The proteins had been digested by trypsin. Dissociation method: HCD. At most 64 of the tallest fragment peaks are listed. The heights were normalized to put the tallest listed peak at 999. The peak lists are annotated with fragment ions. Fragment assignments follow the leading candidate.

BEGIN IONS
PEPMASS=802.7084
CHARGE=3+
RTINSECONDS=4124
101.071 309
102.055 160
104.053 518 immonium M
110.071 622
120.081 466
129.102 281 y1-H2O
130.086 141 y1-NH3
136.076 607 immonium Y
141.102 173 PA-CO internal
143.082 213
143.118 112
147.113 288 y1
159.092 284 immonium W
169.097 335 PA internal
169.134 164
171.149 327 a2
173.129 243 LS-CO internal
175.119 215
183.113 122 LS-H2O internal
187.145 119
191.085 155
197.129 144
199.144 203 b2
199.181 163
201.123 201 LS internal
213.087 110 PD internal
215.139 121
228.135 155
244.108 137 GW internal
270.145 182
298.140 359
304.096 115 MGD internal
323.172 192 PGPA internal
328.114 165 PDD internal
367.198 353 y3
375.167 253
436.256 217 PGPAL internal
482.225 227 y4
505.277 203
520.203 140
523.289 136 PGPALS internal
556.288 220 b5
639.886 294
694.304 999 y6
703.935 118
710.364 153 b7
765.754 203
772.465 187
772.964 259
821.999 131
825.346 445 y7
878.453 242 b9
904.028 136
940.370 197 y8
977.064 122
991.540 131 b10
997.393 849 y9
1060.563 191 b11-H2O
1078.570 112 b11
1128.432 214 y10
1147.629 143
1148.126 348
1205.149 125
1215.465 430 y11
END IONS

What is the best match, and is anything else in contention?
VVGWNPGPALSISMGDMPDDGYK [almost certain]